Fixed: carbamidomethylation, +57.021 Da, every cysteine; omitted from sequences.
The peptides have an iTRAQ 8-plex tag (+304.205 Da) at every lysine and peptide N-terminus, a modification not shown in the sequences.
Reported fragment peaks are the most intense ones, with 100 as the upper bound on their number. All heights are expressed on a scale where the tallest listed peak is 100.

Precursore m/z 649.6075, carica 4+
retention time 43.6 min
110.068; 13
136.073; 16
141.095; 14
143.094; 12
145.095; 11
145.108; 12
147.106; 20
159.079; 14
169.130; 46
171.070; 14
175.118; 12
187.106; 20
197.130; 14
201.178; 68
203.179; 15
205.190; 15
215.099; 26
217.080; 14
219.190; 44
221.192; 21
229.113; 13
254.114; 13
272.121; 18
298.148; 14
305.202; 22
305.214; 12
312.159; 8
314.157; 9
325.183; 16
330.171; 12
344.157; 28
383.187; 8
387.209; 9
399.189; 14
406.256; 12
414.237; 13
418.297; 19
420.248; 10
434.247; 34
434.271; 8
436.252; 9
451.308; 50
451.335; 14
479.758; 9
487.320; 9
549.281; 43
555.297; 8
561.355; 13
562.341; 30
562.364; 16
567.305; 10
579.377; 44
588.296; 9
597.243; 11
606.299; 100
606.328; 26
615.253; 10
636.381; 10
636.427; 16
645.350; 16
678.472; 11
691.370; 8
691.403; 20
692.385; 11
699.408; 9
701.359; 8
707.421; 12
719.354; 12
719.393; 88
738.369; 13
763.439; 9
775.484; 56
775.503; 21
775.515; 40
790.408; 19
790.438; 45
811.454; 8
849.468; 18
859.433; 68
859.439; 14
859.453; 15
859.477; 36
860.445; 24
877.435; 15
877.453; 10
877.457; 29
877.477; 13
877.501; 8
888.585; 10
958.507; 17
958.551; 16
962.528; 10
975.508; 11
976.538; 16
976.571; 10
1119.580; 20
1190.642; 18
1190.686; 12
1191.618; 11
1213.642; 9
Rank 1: EDGLASVVDVTTSELPVQK 99%
Modified residues: only the fixed ones
Molecular formula: C99[13C]14H191N27[15N]2O39
Calculated mass: 2594.4264 Da
Mass error: -9.8 ppm
Intensity explained: 29%
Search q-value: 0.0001
Precursor neutral mass: 2594.401 Da
Order taken from the database: V8-D9, V10-E14, P16-V17, Q18-K19
Annotated peaks:
m/z 305.214: whole tag
m/z 406.256: a1
m/z 434.247: b1
m/z 549.281: b2
m/z 562.341: y2-NH3
m/z 579.377: y2
m/z 588.296: b3-H2O
m/z 606.299: b3
m/z 645.350: precursor-NH3^4+
m/z 719.393: b4
m/z 775.503: y4
m/z 790.438: b5
m/z 849.468: a6
m/z 859.453: b6-H2O
m/z 877.457: b6
m/z 888.585: y5
m/z 958.507: b7-H2O
m/z 976.538: b7
m/z 1190.642: b9

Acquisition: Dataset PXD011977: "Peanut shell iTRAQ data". The material is from Arachis hypogaea. Digestion protease: trypsin. Instrument | TripleTOF 5600.